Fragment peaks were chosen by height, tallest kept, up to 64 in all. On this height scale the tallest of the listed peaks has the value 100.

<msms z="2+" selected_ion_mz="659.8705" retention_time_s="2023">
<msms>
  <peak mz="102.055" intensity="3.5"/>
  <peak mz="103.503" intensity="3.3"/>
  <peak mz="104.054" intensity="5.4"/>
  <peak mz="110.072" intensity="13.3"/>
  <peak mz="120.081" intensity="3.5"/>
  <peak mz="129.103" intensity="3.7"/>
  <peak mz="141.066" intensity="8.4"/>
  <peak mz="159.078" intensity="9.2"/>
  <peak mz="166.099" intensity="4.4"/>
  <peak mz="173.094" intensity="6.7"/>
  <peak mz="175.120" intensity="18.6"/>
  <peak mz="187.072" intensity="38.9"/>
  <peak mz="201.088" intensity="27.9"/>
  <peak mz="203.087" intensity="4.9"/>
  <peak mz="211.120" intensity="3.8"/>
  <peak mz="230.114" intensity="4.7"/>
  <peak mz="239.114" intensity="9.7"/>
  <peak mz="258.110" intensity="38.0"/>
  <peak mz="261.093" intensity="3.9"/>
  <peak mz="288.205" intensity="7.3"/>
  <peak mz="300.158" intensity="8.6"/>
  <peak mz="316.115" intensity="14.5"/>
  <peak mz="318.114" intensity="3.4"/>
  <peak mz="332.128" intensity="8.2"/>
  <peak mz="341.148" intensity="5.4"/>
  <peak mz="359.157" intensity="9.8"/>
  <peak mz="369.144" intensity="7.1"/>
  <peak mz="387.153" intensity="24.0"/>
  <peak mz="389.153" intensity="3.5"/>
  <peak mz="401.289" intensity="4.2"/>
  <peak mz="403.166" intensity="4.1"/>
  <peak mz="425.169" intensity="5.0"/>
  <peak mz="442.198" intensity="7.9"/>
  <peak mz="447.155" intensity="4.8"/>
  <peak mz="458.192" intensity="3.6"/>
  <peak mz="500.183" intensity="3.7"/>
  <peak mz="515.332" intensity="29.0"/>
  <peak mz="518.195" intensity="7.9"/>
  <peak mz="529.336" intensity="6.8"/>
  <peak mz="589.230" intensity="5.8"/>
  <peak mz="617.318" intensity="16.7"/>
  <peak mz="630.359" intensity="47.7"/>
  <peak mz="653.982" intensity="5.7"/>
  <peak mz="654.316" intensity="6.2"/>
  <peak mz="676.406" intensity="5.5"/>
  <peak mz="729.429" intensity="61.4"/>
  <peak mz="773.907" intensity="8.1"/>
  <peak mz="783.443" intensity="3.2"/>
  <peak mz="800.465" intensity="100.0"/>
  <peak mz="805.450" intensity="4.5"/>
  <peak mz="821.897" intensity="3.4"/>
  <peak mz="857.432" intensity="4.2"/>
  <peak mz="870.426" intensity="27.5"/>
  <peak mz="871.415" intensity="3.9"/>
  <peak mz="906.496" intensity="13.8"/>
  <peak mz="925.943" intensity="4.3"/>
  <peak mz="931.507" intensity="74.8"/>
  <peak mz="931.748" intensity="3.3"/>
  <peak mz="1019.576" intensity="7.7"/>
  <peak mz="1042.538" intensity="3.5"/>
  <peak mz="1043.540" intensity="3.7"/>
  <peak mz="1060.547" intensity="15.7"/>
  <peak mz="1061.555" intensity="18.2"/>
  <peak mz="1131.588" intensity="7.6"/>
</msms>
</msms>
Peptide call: GEILTEFPATLK, 0.90
PTMs: none
Monoisotopic mass: 1317.7180 Da
Precursor error: +6.4 ppm
Share of listed intensity explained: 13%
Bonds covered: 6 of 11
Protein: Adenylosuccinate synthetase (purA, A0A1M6D4E7)
Position in protein: 350-361
Observed mass: 1317.726 Da
Residues whose order the peaks leave open: G1-E2, P8-K12
What each peak is: 102.055: immonium E; 120.081: immonium F; 129.103: y1-H2O; 159.078: a2; 187.072: b2; 300.158: b3; 529.336: y5; 676.406: y6; 805.450: y7; 906.496: y8; 1019.576: y9

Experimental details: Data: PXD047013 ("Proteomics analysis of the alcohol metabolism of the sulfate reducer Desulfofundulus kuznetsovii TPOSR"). The sample was prepared from Desulfofundulus sp. TPOSR. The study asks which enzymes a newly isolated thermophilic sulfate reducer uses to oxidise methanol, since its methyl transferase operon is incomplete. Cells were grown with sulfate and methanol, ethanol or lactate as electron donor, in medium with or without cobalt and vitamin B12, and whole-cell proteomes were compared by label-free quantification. The sample: strain: TPOSR (DSM 110707); genome: GCF_011393055.1; material: cells; treatment: lactate (20 mM) as electron donor; time: mid-exponential phase. Digestion: trypsin. Instrument: Orbitrap Exploris 480, HCD.